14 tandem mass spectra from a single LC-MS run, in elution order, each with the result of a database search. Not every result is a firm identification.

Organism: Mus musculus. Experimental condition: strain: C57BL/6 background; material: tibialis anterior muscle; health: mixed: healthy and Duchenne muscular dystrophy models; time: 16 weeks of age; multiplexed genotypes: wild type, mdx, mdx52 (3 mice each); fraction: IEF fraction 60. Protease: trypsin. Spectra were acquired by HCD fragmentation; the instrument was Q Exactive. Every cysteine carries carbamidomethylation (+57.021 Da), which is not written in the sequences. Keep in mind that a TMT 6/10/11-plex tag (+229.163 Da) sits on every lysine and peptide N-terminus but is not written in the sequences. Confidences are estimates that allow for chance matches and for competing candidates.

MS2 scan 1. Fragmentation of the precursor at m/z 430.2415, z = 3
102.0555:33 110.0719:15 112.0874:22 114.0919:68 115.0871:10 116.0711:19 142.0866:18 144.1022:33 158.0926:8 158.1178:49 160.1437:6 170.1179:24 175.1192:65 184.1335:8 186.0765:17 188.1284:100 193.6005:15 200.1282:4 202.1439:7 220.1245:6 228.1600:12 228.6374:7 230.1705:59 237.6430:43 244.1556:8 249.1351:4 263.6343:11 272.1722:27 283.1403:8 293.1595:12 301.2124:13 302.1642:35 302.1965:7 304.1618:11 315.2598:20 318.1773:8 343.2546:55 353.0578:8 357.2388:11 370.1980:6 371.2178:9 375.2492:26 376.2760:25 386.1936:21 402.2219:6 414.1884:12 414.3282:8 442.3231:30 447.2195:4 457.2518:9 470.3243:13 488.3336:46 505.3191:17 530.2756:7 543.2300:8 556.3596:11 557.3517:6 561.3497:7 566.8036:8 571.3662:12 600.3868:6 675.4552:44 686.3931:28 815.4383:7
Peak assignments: 102.06 immonium E, 112.09 immonium R-NH3, 158.09 y1-NH3, 175.12 y1, 228.64 y3-H2O 2+, 230.17 intact tag, 237.64 y3 2+, 293.16 y4-H2O 2+, 302.16 y4 2+, 315.26 a1, 343.25 b1, 414.33 a2, 442.32 b2, 457.25 y3-NH3, 571.37 b3, 686.39 b4, 815.44 b5
Candidate peptides:
1. LVEDEE(me)RR, likely, 75%
2. LVEDEER(me)R, unlikely, 10%
3. other, unlikely, 15%
Neutral mass: 1287.703 Da

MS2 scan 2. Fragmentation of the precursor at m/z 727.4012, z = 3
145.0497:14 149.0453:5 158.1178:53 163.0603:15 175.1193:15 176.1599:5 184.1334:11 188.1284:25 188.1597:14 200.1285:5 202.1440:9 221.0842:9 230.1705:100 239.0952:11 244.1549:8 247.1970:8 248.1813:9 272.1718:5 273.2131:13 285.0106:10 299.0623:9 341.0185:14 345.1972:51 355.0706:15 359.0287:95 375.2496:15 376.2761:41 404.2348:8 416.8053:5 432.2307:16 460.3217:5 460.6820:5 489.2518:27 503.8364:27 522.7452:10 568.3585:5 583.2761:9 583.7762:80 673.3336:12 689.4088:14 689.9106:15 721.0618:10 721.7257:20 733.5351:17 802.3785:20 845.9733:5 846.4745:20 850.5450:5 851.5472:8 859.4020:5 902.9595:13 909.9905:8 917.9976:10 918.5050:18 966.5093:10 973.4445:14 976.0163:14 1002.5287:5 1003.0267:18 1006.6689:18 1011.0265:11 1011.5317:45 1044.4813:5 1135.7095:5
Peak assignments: 230.17 intact tag, 345.20 b1, 376.28 y1, 404.23 a2, 416.81 y3 2+, 432.23 b2, 460.32 y4 2+, 489.25 b3, 503.84 y5 2+, 568.36 y6 2+, 673.33 b5, 689.41 y9 2+, 689.91 y9 2+ iso1, 721.06 p-H2O 3+, 733.54 y2, 802.38 b6, 845.97 y12 2+, 846.47 y12 2+ iso1, 859.40 b7, 918.00 y14 2+, 918.51 y14 2+ iso1, 973.44 b8, 1006.67 y5, 1044.48 b9, 1135.71 y6
Candidate peptides:
1. DSGPSEGNAESSVKK at M+1, confident, 99%
Monoisotopic mass: 2178.1737 Da; Neutral mass: 2179.182 Da (M+1 peak); Residues the ladder does not order: P4-S5

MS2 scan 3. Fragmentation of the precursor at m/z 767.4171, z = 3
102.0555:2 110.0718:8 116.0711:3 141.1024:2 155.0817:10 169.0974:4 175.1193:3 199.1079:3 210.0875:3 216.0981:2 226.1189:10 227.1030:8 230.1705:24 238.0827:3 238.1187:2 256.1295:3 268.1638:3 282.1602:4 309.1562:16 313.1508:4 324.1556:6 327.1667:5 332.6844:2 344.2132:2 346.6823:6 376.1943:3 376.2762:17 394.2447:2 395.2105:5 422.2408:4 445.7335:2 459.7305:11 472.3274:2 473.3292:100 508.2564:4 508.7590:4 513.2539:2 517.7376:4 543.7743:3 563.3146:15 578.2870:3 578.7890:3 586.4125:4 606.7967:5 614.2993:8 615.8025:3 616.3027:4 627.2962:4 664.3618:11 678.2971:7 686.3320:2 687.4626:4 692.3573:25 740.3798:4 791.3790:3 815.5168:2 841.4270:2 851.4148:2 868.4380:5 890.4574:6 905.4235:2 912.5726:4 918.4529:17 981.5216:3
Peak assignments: 102.06 immonium E, 110.07 immonium H, 141.10 int. PA-CO, 155.08 int. PG, 169.10 int. PA, 199.11 int. EP-CO, 216.10 int. ASG, 226.12 int. PGA, 227.10 int. EP, 230.17 intact tag, 238.12 int. PAS-H2O, 256.13 int. PAS, 282.16 b3 2+, 313.15 int. PASG, 324.16 int. PEP, 327.17 int. PGAT, 346.68 b4 2+, 376.28 y1, 395.21 b5 2+, 459.73 b6 2+, 473.33 y2, 508.26 b7 2+, 508.76 b7 2+ iso1, 543.77 b8 2+, 563.31 b3, 578.29 b9-H2O 2+, 578.79 b9-H2O 2+ iso1, 586.41 y3, 606.80 b10-H2O 2+, 615.80 b10 2+, 616.30 b10 2+ iso1, 664.36 a4, 687.46 y4, 692.36 b4, 815.52 y6, 890.46 a6, 912.57 y7, 918.45 b6
Candidate peptides:
1. VN(-nh3)HEPEPASGASPGATIPK, likely, 70%
2. other, unlikely, 30%
Neutral mass: 2299.229 Da

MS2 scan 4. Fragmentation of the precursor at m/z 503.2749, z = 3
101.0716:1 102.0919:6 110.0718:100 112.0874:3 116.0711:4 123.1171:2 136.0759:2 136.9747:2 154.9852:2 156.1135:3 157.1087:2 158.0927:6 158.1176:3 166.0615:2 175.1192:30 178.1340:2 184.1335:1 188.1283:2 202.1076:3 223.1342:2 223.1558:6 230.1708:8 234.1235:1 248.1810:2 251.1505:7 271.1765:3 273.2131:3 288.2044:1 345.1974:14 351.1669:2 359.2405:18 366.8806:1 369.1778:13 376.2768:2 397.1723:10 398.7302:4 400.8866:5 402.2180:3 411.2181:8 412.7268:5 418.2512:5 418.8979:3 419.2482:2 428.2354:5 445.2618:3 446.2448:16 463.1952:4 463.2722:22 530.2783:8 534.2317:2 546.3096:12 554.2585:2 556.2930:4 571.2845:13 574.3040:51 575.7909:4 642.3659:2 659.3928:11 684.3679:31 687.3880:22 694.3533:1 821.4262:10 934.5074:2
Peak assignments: 101.07 immonium Q, 110.07 immonium H, 112.09 immonium R-NH3, 157.11 y1-H2O, 158.09 y1-NH3, 175.12 y1, 223.16 int. LH-CO, 230.17 intact tag, 251.15 int. LH, 271.18 y2-NH3, 288.20 y2, 345.20 b1, 359.24 y3, 397.17 int. LDD(-h2o)A, 411.22 y7 2+, 412.73 b5 2+, 418.25 a2, 428.24 b2-H2O, 446.24 b2, 463.20 int. HLDD(-h2o), 546.31 a3, 554.26 y5-NH3, 556.29 b3-H2O, 571.28 y5, 574.30 b3, 659.39 a4, 684.37 y6, 687.39 b4, 821.43 y7, 934.51 y8
Candidate peptides:
1. DTQLHLDD(-h2o)ALR, possible, 50%
2. DTQLHLD(-h2o)DALR, possible, 40%
Neutral mass: 1506.803 Da

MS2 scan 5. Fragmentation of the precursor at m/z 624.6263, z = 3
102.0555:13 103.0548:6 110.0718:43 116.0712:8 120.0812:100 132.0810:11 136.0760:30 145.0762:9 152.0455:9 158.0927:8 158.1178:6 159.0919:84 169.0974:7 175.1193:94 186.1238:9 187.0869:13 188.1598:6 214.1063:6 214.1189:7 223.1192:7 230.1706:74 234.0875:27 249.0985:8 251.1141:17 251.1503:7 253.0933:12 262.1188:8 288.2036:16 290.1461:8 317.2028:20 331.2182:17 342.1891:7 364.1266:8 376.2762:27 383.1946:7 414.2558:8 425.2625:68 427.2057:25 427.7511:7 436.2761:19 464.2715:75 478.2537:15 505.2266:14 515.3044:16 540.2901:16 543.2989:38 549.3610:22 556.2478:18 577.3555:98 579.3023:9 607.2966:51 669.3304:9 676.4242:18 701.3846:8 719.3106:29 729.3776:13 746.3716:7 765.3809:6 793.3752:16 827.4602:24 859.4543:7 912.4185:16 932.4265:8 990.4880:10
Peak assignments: 102.06 immonium E, 110.07 immonium H, 120.08 immonium F, 136.08 immonium Y, 158.09 y1-NH3, 159.09 immonium W, 175.12 y1, 214.11 y3 2+, 230.17 intact tag, 290.15 y2, 331.22 b1, 414.26 b2-CH4SO, 427.21 y3, 478.25 b2, 543.30 b3-CH4SO, 556.25 y4, 579.30 a3, 607.30 b3, 719.31 y5, 729.38 b4-CH4SO, 765.38 a4, 793.38 b4, 932.43 y7, 990.49 b6-CH4SO
Candidate peptides:
1. TM(ox)EWFNVYEHN(deam)R, confident, 99%
Monoisotopic mass: 1870.8511 Da; Precursor error: +3.2 ppm; Neutral mass: 1870.857 Da; Residues the ladder does not order: N6-V7

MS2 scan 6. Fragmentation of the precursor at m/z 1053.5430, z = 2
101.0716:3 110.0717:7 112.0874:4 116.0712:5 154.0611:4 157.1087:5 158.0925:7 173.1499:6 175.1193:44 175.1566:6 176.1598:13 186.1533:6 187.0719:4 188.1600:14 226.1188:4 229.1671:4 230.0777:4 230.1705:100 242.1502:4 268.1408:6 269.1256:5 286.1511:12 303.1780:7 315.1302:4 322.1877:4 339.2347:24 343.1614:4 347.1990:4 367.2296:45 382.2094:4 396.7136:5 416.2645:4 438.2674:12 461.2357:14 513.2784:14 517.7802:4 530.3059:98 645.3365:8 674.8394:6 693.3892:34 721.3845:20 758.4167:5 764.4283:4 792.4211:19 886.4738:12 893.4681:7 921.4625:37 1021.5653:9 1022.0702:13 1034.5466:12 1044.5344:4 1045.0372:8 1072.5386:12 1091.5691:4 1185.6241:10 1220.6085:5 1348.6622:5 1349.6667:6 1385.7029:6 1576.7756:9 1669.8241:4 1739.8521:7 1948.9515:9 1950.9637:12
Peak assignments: 101.07 immonium Q, 110.07 immonium H, 112.09 immonium R-NH3, 157.11 y1-H2O, 158.09 y1-NH3, 175.12 y1, 187.07 int. GE, 230.08 int. DN, 230.17 intact tag, 242.15 int. QI, 286.15 y2-NH3, 303.18 y2, 315.13 int. GEQ, 339.23 a1, 343.16 int. IDN, 367.23 b1, 416.26 y3, 438.27 b2, 513.28 y4-NH3, 517.78 b8 2+, 530.31 y4, 645.34 y5, 674.84 b11 2+, 693.39 a5, 721.38 b5, 758.42 y6, 764.43 a6, 792.42 b6, 886.47 y7, 893.47 a7, 921.46 b7, 1034.55 b8, 1044.53 p-H2O 2+, 1045.04 p-NH3 2+, 1072.54 y9, 1091.57 b9, 1185.62 y10, 1220.61 b10, 1348.66 b11, 1349.67 b11 iso1, 1385.70 y12, 1576.78 b13, 1739.85 y16
Candidate peptides:
1. HAD(-h2o)SVAELGEQIDNLQR, likely, 70%
2. HADS(-h2o)VAELGEQIDNLQR, unlikely, 15%
Neutral mass: 2105.071 Da

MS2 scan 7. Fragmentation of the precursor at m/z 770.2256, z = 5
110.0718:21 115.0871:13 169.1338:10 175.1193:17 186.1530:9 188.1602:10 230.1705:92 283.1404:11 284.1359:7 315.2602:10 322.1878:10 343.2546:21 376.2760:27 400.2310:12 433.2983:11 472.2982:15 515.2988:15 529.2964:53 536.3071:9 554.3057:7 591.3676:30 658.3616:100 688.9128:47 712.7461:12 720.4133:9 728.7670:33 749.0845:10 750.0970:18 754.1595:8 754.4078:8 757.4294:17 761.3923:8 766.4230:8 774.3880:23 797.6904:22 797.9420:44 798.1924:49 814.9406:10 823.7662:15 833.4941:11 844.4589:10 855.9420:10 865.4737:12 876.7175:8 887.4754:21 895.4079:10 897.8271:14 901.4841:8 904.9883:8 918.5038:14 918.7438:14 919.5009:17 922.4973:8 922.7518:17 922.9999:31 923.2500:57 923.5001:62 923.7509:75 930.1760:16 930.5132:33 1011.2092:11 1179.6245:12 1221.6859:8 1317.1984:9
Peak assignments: 230.17 intact tag, 315.26 a1, 343.25 b1, 376.28 y1, 400.23 int. VSGR, 433.30 y2, 472.30 b2, 529.30 b8 2+, 591.37 y4, 658.36 b4, 688.91 y9 2+, 712.75 y13 3+, 720.41 y5, 757.43 b5, 766.42 p-NH3 5+, 823.77 b18 3+, 833.49 y6, 844.46 b6, 865.47 y17 3+, 897.83 y18 3+, 901.48 b7, 930.18 y19 3+, 930.51 y19 3+ iso1
Candidate peptides:
1. LEADVSGRPPPTMEWTKDGKELEGTGK at M+2, confident, 99%
Monoisotopic mass: 3844.0852 Da; Neutral mass: 3846.092 Da (M+2 peak); Residues the ladder does not order: A3-D4, P11-E14, W15-D18, G19-E21, G24-T25

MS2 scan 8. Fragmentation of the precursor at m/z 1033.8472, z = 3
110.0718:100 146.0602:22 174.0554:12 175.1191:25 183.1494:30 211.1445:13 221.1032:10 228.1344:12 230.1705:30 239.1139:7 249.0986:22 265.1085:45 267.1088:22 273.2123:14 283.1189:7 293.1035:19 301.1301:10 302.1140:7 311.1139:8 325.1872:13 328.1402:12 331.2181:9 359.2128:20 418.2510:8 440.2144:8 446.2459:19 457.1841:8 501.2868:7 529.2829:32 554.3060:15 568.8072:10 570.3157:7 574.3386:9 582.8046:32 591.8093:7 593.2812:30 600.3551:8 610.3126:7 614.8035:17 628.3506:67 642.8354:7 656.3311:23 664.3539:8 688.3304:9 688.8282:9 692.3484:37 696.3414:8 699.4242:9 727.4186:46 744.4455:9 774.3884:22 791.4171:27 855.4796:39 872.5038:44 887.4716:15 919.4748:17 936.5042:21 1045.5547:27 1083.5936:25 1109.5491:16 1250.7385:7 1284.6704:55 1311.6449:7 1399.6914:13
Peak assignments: none made
Candidate peptides: unknown
Neutral mass: 3098.520 Da

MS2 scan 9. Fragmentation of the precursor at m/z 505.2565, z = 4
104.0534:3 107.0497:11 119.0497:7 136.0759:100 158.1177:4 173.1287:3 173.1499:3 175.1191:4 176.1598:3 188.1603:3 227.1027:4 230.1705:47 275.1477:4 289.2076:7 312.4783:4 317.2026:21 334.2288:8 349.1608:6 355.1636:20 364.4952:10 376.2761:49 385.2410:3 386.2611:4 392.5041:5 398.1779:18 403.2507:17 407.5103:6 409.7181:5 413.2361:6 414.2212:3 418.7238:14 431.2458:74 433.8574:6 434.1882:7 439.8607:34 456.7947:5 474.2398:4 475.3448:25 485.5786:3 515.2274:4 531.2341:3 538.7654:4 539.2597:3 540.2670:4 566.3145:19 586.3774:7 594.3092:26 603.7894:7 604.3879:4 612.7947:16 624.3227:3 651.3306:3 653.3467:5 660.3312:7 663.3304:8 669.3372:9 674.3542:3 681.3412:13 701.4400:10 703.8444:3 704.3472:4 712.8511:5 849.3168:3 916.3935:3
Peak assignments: none made
Candidate peptides: no peptide assigned
Neutral mass: 2016.997 Da

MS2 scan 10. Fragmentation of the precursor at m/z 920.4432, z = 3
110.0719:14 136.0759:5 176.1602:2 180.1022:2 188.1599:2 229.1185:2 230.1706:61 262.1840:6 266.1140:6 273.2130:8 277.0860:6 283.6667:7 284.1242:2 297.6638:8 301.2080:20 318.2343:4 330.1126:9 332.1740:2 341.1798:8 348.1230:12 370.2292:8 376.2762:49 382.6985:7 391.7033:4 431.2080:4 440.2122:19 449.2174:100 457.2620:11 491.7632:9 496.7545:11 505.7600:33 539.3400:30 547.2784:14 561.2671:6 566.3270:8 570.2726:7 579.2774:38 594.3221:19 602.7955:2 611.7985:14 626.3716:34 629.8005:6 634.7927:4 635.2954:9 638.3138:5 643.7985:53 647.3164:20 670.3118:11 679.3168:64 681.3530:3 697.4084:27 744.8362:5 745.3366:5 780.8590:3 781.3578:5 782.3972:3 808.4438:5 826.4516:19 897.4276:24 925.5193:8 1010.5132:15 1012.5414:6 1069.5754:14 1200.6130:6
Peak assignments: 110.07 immonium H, 136.08 immonium Y, 229.12 int. DL, 230.17 intact tag, 273.21 a1, 277.09 int. M(ox)E, 297.66 b4 2+, 301.21 b1, 330.11 int. M(ox)EA-H2O, 332.17 b5-H2O 2+, 341.18 b5 2+, 348.12 int. M(ox)EA, 370.23 b2, 376.28 y1, 382.70 b6-H2O 2+, 391.70 b6 2+, 440.21 b7-H2O 2+, 449.22 b7 2+, 457.26 b3, 496.75 b8-H2O 2+, 505.76 b8 2+, 539.34 y2, 566.33 a4, 570.27 b9-H2O 2+, 579.28 b9 2+, 594.32 b4, 626.37 y3, 634.79 b10-H2O 2+, 643.80 b10 2+, 670.31 b11-H2O 2+, 679.32 b11 2+, 681.35 b5, 697.41 y4, 744.84 b12 2+, 745.34 b12 2+ iso1, 782.40 b6, 808.44 y5-H2O, 826.45 y5, 897.43 b7, 925.52 y6, 1010.51 b8, 1069.58 y8, 1200.61 y9
Candidate peptides:
1. AS(-h2o)SHSTDLM(ox)EAMAMGSVEASYK, likely, 70%
2. ASS(-h2o)HSTDLM(ox)EAMAMGSVEASYK, unlikely, 15%
3. other, unlikely, 15%
Neutral mass: 2758.308 Da

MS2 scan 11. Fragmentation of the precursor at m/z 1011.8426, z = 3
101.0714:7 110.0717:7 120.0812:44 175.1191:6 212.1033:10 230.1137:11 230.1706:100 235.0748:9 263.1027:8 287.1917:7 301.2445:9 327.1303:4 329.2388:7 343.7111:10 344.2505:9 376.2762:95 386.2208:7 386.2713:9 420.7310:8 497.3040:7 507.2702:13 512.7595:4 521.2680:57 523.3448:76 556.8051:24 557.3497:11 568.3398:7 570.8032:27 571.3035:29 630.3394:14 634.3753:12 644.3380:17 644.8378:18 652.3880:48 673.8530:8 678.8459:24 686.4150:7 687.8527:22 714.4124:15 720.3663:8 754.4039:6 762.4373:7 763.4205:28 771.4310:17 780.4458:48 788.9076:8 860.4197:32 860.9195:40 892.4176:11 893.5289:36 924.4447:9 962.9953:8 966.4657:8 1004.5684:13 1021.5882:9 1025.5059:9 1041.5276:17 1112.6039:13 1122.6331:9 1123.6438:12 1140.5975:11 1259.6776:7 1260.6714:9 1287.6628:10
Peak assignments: 101.07 immonium Q, 120.08 immonium F, 212.10 int. QT-H2O, 230.11 int. QT, 230.17 intact tag, 235.07 int. SM(ox), 263.10 int. FD, 327.13 int. AEGS(-h2o), 376.28 y1, 386.22 b6 2+, 386.27 b1, 420.73 b7 2+, 497.30 b3-NH3, 512.76 b9-NH3 2+, 521.27 b9 2+, 523.34 y2, 568.34 b4-NH3, 570.80 b10 2+, 571.30 b10 2+ iso1, 634.38 y3-H2O, 644.34 b11 2+, 644.84 b11 2+ iso1, 652.39 y3, 678.85 b12-H2O 2+, 686.42 a5, 687.85 b12 2+, 714.41 b5, 754.40 b6-NH3, 762.44 y4-H2O, 763.42 y4-NH3, 771.43 b6, 780.45 y4, 892.42 b15 2+, 893.53 y5, 1004.57 y6-NH3, 1021.59 y6, 1041.53 b9, 1112.60 a10, 1122.63 y7, 1140.60 b10, 1259.68 a11, 1260.67 a11 iso1, 1287.66 b11
Candidate peptides:
1. RAGAEGS(-h2o)SNVFSM(ox)FDQTQIQEFK, likely, 80%
2. RAGAEGSS(-h2o)NVFSM(ox)FDQTQIQEFK, unlikely, 10%
Neutral mass: 3032.506 Da

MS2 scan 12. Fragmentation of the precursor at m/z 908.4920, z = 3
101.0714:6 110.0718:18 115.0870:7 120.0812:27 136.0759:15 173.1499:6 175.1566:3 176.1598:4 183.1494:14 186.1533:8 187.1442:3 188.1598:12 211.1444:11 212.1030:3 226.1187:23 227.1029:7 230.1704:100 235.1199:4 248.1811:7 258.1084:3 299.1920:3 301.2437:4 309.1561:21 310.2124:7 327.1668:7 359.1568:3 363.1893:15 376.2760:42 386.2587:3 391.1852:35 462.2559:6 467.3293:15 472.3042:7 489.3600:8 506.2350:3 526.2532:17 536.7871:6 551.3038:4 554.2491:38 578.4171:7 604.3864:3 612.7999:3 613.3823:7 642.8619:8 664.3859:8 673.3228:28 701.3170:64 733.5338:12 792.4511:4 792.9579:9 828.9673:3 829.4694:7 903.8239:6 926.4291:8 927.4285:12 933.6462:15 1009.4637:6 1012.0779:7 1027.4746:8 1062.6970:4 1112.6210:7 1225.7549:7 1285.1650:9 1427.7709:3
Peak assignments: 101.07 immonium Q, 120.08 immonium F, 136.08 immonium Y, 230.17 intact tag, 359.16 int. TQE, 376.28 y1, 467.33 y4 2+, 613.38 y6 2+, 733.53 y2, 792.45 y9 2+, 926.43 b5, 933.65 y4, 1009.46 b6-H2O, 1027.47 b6, 1062.70 y5, 1225.75 y6
Candidate peptides:
1. CYFPQ(deam)TITQEYESIKK, likely, 65%
2. other, unlikely, 35%
Neutral mass: 2722.454 Da

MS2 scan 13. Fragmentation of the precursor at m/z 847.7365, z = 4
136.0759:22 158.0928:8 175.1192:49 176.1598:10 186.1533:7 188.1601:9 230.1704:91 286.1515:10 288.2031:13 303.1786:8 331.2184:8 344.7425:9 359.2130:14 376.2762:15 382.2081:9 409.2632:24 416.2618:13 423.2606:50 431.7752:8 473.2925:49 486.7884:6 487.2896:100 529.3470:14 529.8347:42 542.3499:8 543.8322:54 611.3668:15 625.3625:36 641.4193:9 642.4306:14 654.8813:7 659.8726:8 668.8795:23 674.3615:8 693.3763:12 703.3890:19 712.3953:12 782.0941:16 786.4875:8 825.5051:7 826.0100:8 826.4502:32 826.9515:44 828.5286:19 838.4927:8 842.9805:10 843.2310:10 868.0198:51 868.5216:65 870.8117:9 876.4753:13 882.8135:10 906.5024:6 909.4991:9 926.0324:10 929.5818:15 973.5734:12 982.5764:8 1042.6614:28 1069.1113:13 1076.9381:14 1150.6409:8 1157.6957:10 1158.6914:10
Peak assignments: 136.08 immonium Y, 158.09 y1-NH3, 175.12 y1, 230.17 intact tag, 286.15 y2-NH3, 303.18 y2, 331.22 a1, 359.21 b1, 416.26 y3, 423.26 b3 2+, 473.29 int. KD, 487.29 b4 2+, 529.35 y4, 543.83 b5 2+, 625.36 b6 2+, 642.43 y5, 659.87 b7-H2O 2+, 668.88 b7 2+, 693.38 int. DYGK, 703.39 b8-H2O 2+, 712.40 b8 2+, 782.09 b14 3+, 786.49 y12 2+, 826.45 b10 2+, 826.95 b10 2+ iso1, 828.53 y7, 842.98 p-NH3 4+, 843.23 p-NH3 4+ iso1, 868.02 y13 2+, 868.52 y13 2+ iso1, 929.58 y8, 973.57 b4, 1042.66 y9, 1069.11 y17 2+, 1150.64 y18 2+, 1157.70 y10, 1158.69 y10 iso1
Candidate peptides:
1. EKEQIYSSLDYGKDLTSVLILQR at M+2, confident, 99%
Monoisotopic mass: 3384.9113 Da; Neutral mass: 3386.917 Da (M+2 peak); Residues the ladder does not order: K2-E3, L9-D10, G12-K13, S17-V18

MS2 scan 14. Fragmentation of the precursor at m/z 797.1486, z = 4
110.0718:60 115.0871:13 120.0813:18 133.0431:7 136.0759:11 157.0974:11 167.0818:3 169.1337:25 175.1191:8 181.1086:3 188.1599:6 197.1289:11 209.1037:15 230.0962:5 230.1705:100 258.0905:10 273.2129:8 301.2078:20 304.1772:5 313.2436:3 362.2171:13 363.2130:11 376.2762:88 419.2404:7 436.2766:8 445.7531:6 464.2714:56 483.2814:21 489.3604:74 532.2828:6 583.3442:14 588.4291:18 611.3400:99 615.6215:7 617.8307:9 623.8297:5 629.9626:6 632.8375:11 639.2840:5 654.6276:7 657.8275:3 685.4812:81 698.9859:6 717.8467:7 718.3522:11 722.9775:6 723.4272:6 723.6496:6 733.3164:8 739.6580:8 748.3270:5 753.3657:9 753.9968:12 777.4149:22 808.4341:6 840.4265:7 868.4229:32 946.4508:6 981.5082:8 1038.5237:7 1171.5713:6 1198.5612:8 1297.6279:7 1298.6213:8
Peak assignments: 110.07 immonium H, 120.08 immonium F, 133.04 immonium C(cam), 136.08 immonium Y, 169.13 int. PV-CO, 181.11 int. HA-CO, 197.13 int. PV, 209.10 int. HA, 230.10 int. PC-CO, 230.17 intact tag, 258.09 int. PC, 273.21 a1, 301.21 b1, 376.28 y1, 436.28 a2, 464.27 b2, 483.28 y6 2+, 489.36 y2, 532.28 y7-NH3 2+, 583.34 a3, 588.43 y3, 611.34 b3, 623.83 y9-H2O 2+, 632.84 y9 2+, 685.48 y4, 717.85 b10 2+, 718.35 b10 2+ iso1, 753.37 b11 2+, 840.43 a5, 868.42 b5, 981.51 b6, 1038.52 b7, 1198.56 b8, 1297.63 b9, 1298.62 b9 iso1
Candidate peptides:
1. AYFPCIGCVHAISTDSPDLEPVLK and a calcium ion in place of two protons (+37.947 Da), position not fixed by the fragments, probable, 90%
Neutral mass: 3184.565 Da